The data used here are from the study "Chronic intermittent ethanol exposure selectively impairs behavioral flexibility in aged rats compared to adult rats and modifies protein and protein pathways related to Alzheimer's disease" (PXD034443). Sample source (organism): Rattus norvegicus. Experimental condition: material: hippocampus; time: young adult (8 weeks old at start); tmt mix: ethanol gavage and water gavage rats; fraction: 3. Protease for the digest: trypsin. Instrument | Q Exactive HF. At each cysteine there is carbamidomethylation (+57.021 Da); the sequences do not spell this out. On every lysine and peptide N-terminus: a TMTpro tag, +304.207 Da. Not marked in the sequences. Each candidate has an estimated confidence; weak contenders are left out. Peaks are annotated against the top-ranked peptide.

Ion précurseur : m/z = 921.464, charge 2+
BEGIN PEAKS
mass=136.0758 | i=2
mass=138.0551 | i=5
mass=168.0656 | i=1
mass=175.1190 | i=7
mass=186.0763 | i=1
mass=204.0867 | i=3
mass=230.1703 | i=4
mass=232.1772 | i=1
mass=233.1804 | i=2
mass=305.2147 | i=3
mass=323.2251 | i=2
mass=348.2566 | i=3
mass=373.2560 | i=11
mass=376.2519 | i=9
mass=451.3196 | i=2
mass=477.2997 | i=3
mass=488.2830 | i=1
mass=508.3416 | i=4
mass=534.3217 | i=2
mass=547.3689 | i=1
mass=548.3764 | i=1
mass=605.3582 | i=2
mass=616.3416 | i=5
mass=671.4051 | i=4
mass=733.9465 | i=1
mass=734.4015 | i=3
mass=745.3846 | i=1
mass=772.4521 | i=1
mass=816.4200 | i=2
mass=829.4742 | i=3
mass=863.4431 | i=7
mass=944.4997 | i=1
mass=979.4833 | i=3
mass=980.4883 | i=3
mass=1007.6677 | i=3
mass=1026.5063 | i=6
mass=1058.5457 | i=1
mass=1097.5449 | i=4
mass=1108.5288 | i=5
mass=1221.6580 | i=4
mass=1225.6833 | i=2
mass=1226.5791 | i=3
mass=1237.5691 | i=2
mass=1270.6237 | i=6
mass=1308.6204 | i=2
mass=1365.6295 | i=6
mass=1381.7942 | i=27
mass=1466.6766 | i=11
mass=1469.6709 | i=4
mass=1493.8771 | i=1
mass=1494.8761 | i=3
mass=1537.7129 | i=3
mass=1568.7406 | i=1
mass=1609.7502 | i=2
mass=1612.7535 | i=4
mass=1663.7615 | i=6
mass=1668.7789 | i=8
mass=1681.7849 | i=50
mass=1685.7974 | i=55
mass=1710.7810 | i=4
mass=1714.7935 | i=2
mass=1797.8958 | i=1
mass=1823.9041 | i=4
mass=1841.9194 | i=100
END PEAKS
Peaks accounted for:
175.1190	y1
373.2560	y3
488.2830	y4
616.3416	y5
745.3846	y6
816.4200	y7
979.4833	y8
1108.5288	y9
1237.5691	y10
1365.6295	y12
1466.6766	y13
376.2519	b1
477.2997	b2
534.3217	b3
605.3582	b4
734.4015	b5
863.4431	b6
1026.5063	b7
1097.5449	b8
1226.5791	b9
1469.6709	b11
1568.7406	b12
348.2566	a1
1841.9194	precursor
136.0758	immonium Y
305.2147	cleaved tag
980.4883	y8 iso1
Best hit: ATGAEEYAQ(deam)QDVVR [confident, 99%]
Mods: deamidation on Q9; Formula: C72[13C]7H125N19[15N]2O29; Intensity explained: 48%; Bond coverage: 13 of 13; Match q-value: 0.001; Protein: 2',3'-cyclic-nucleotide 3'-phosphodiesterase (Cnp, P13233); Position in protein: 261-274; Precursor neutral mass: 1840.913 Da; Order taken from the database: none